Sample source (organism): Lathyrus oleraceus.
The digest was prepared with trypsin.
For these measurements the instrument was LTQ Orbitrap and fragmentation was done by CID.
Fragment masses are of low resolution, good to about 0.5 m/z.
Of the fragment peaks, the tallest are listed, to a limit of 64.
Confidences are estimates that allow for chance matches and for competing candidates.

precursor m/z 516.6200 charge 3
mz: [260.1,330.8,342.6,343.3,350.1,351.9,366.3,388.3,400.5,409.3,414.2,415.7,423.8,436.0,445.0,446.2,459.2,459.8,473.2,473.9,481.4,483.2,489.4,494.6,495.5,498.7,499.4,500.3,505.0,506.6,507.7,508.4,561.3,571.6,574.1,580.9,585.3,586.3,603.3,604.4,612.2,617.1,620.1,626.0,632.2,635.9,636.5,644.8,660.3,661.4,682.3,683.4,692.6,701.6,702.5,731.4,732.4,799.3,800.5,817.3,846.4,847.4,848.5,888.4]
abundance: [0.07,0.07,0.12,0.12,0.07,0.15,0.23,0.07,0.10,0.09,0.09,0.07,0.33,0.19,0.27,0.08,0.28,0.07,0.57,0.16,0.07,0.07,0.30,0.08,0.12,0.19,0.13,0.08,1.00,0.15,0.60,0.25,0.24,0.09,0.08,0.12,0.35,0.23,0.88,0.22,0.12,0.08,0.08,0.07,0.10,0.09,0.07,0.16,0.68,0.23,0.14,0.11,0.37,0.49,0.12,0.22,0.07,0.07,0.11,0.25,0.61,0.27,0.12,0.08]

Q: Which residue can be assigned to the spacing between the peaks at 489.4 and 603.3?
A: Observed 113.9, residue mass 114.0, matched to asparagine (N).

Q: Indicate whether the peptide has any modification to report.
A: Negative.

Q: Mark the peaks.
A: y2 +LK 260.1, y3 +Q 388.3, y4 +T 489.4, y5 +N 603.3, y6(2+) +V 351.9, y7(2+) +D 409.3, y8 +A 888.4, y8(2+) 445.0, y12(2+) 682.3, b4 414.2, b5 +F 561.3, b6 +V 660.3, b6(2+) 330.8, b7 +A 731.4, b7(2+) 366.3, b8 +D 846.4, b8(2+) 423.8, b9(2+) +V 473.2, b11(2+) +NT 580.9, b12(2+) +Q 644.8, b13(2+) +L 701.6, b12-H2O(2+) 635.9, y5 isotope 604.4, b6 isotope 661.4, b7 isotope 732.4, b8 isotope 847.4

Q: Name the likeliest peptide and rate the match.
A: KGEVFVADVNTQLK - 0.99

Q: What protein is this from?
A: Mitochondrial porin (KIW84_011940, A0A9D5BGC6, Pisum sativum), residues 48 to 61.

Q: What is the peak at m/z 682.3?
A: The ion at m/z 682.3 is y12(2+), corresponding to the last 12 residues (EVFVADVNTQLK), charge 2+.

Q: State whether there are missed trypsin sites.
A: The peptide has 1, after K1.